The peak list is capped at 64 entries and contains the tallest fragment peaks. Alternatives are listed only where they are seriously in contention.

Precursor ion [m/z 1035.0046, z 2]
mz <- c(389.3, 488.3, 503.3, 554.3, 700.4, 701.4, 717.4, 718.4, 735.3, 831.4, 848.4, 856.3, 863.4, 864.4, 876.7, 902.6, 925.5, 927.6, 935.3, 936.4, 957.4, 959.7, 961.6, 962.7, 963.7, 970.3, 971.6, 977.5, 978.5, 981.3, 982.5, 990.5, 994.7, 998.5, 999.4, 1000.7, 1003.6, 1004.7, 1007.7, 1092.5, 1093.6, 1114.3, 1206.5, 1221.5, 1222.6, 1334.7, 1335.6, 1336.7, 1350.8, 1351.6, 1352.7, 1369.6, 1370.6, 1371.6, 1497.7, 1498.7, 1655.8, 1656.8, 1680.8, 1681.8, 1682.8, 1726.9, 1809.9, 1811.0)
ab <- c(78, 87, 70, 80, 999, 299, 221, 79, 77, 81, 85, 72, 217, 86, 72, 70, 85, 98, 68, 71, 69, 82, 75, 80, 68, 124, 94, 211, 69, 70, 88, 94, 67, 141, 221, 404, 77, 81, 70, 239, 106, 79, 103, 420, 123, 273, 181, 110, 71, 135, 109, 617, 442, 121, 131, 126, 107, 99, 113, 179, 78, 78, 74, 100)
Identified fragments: 389.3 -> y3, 488.3 -> y4, 700.4 -> y6, 863.4 -> y7, 1221.5 -> y10, 1334.7 -> y11, 1497.7 -> y12, 1655.8 -> y14, 1726.9 -> y15, 735.3 -> b7, 848.4 -> b8, 1206.5 -> b11, 1369.6 -> b12, 1680.8 -> b15, 1809.9 -> b16, 554.3 -> b6-H2O, 717.4 -> b7-H2O, 831.4 -> b8-NH3, 1351.6 -> b12-H2O, 977.5 -> y8 or b9, 1092.5 -> y9 or b10, 701.4 -> y6 iso1, 718.4 -> b7-H2O iso1, 864.4 -> y7 iso1, 1222.6 -> y10 iso1, 1335.6 -> y11 iso1, 1352.7 -> b12-H2O iso1, 1370.6 -> b12 iso1, 1498.7 -> y12 iso1, 1656.8 -> y14 iso1, 1811.0 -> b16 iso1
Peptide call: [Carbamidomethyl]-ATLAGTYLEDNYPDVEIK 0.40

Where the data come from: Source species: Pseudomonas putida KT2440. The sample: strain: KT2440; material: PHA granules; medium: M63 nitrogen-limited minimal medium with 15 mM sodium octanoate; time: 24 hours; extract: sucrose gradient granule isolation. The protein sample was treated with trypsin for digestion. The mass spectrometer used was LTQ Orbitrap Velos, with CID as the fragmentation method. MS2 resolution: low (0.5 m/z tolerance).